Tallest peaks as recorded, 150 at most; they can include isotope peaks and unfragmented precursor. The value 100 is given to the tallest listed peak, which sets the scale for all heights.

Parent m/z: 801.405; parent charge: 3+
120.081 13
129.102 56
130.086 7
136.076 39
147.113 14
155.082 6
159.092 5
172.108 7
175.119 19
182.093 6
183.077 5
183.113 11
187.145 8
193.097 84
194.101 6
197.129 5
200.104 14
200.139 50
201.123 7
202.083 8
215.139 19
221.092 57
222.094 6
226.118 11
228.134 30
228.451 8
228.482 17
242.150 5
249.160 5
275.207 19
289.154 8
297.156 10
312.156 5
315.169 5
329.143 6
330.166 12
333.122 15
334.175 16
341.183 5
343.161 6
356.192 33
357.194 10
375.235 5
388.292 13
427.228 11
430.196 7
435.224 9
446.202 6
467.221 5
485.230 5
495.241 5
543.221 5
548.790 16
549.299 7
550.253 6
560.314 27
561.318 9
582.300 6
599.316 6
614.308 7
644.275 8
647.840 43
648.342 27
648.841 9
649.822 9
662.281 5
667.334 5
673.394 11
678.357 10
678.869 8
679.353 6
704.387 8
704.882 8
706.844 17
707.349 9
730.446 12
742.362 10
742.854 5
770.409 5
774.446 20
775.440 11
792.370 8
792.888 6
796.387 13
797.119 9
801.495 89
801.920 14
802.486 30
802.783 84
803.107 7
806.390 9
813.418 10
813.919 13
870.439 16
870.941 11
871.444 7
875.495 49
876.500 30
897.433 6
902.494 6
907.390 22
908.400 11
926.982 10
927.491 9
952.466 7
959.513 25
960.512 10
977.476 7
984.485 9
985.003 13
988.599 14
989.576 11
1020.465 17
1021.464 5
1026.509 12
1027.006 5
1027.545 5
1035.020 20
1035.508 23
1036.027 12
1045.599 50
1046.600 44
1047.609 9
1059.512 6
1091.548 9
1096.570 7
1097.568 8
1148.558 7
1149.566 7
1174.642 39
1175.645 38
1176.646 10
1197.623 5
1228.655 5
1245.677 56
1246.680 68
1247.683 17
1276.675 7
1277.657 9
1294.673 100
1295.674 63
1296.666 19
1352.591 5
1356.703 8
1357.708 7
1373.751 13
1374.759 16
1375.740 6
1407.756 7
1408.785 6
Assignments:
147.113  y1
275.207  y2
388.292  y3
730.446  y6
902.494  y8
959.513  y9
1096.570  y10
548.790  y10^2+
1197.623  y11
599.316  y11^2+
1294.673  y12
647.840  y12^2+
1407.756  y13
704.387  y13^2+
813.418  y15^2+
870.439  y16^2+
926.982  y17^2+
984.485  y18^2+
1035.020  y19^2+
1091.548  y20^2+
221.092  b2
334.175  b3
435.224  b4
550.253  b5
129.102  y1-H2O
130.086  y1-NH3
1276.675  y12-H2O
1277.657  y12-NH3
1026.509  y19-NH3^2+
193.097  a2
297.156  int(LNS-H2O)
312.156  int(LTD-H2O)
315.169  int(LNS)
330.166  int(LTD)
333.122  int(NSM)
343.161  int(DLN)
430.196  int(DLNS)
136.076  imm Y
194.101  a2 13C
222.094  b2 13C
648.342  y12^2+ 13C
648.841  y12^2+ 13C2
704.882  y13^2+ 13C
813.919  y15^2+ 13C
870.941  y16^2+ 13C
871.444  y16^2+ 13C2
927.491  y17^2+ 13C
960.512  y9 13C
1027.006  y19-NH3^2+ 13C
1097.568  y10 13C
1295.674  y12 13C
1296.666  y12 13C2
Potential peptides:
- GYLTDLNSMIPTHGGDINDIKK	0.99
Molecular formula: C104H168N28O35S
Theoretical neutral mass: 2401.1948 Da
Bonds covered: 16 of 21
Taxon: Homo sapiens
Order not shown by the fragments: G1-Y2, S8-M9, G15-D16, I17-D19

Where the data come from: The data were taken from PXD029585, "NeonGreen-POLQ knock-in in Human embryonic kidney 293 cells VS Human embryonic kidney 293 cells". organism=Homo sapiens. Protein digestion was performed with trypsin. Spectra were acquired by HCD fragmentation; the instrument was Orbitrap Exploris 480.